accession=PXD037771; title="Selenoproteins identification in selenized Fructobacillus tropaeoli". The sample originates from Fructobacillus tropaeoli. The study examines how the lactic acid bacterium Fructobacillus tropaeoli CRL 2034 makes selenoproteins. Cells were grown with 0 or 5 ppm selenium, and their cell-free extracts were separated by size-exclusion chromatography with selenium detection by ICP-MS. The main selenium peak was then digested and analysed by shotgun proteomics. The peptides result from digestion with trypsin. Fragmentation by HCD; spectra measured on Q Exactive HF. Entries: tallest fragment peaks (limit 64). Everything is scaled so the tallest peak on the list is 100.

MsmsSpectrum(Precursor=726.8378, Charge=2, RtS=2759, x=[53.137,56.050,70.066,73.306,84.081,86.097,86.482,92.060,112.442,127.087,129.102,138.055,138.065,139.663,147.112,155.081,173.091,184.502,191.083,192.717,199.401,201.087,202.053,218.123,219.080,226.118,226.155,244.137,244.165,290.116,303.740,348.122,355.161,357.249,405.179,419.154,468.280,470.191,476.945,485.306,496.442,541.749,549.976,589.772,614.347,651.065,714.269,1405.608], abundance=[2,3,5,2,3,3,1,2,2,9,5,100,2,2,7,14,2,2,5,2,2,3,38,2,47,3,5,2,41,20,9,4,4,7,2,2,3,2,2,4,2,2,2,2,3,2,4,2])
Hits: {"AM[Oxidation]AEDGTFEQLPK": "almost certain"}
Mods: oxidation on M2 | Monoisotopic mass: 1451.6602 Da | Error: +0.6 ppm | Intensity explained: 48% | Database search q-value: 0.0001 | Species: Fructobacillus tropaeoli | Measured neutral mass: 1451.661 Da | Residues whose order the peaks leave open: A1-M2, D5-F8
Peak identities: 219.080 is b2; 244.165 is y2; 290.116 is b3; 155.081 is b2-CH4SO; 357.249 is y3; 147.112 is y1; 226.155 is y2-H2O; 70.066 is imm. P; 191.083 is a2; 129.102 is y1-H2O; 485.306 is y4; 355.161 is b4-CH4SO; 348.122 is internal M[Oxidation]AE; 468.280 is y4-NH3; 614.347 is y5; 226.118 is b3-CH4SO; 84.081 is imm. K-NH3; 86.097 is imm. L/I; 405.179 is internal FEQ; 419.154 is b4; 470.191 is b5-CH4SO